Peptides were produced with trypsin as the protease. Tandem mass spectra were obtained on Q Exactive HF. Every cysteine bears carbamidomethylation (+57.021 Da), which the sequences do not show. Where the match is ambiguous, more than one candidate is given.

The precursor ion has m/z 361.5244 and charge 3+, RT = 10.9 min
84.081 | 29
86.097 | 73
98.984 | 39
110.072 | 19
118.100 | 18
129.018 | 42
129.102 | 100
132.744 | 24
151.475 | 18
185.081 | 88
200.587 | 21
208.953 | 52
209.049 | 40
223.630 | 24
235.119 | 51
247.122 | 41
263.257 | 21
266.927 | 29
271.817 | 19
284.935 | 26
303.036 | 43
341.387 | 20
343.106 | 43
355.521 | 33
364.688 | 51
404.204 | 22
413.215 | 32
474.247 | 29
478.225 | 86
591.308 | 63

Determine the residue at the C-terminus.
Arginine, R.

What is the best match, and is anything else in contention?
EKPHLSSER
Estimated confidence: 99%

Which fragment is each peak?
  84.081 imm. K-NH3
  86.097 imm. L/I
  110.072 imm. H
  355.521 parent-H2O+++
  364.688 y6++
  404.204 y7-H2O++
  413.215 y7++
  474.247 b4-H2O
  478.225 y4
  591.308 y5

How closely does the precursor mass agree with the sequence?
Calc. m/z 361.5245, error -0.2 ppm.